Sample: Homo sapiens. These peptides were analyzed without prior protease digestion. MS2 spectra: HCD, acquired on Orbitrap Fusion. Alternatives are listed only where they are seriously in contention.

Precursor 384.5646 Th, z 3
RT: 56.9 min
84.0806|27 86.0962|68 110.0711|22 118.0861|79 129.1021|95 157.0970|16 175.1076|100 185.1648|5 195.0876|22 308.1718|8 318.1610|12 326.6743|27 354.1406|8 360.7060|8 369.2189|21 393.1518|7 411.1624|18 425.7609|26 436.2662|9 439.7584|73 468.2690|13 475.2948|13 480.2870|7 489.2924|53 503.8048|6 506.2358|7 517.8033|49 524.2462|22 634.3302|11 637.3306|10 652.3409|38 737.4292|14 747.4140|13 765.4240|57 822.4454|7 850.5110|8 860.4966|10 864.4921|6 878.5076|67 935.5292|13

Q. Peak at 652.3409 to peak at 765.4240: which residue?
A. The spacing comes out at 113.0831. That corresponds to leucine or isoleucine (L/I), residue mass 113.0841.

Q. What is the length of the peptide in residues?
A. Residue count: 11.

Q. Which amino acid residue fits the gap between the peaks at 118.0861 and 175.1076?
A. The interval measures 57.0215 and matches glycine (G), residue mass 57.0215.

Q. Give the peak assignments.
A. 175.11 -> y2, 118.09 -> y1, 439.76 -> b8(2+), 86.10 -> imm. L/I, 878.51 -> b8, 765.42 -> b7, 489.29 -> b9(2+), 517.80 -> b10(2+), 652.34 -> b6, 326.67 -> b6(2+), 84.08 -> imm. K-NH3, 195.09 -> GH internal, 110.07 -> imm. H, 411.16 -> GHTD internal, 157.10 -> y2-H2O, 737.43 -> a7, 747.41 -> b7-H2O, 318.16 -> b6-NH3(2+), 634.33 -> b6-H2O, 860.50 -> b8-H2O, 436.27 -> b4, 354.14 -> HTD internal, 308.17 -> LGH internal, 850.51 -> a8, 480.29 -> b9-H2O(2+)

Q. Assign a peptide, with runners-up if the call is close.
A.
1) KLGHTDILVGV	99%

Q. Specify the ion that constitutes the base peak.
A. It is y2 at m/z 175.1076: the last 2 residues (GV), charge 1+.

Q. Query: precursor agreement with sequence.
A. Referenced to the computed m/z of 384.5643, the error is +0.8 ppm.

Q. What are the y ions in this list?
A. y1 and y2.

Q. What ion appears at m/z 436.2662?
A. That's b4 at m/z 436.2662, in other words the first 4 residues (KLGH), charge 1+.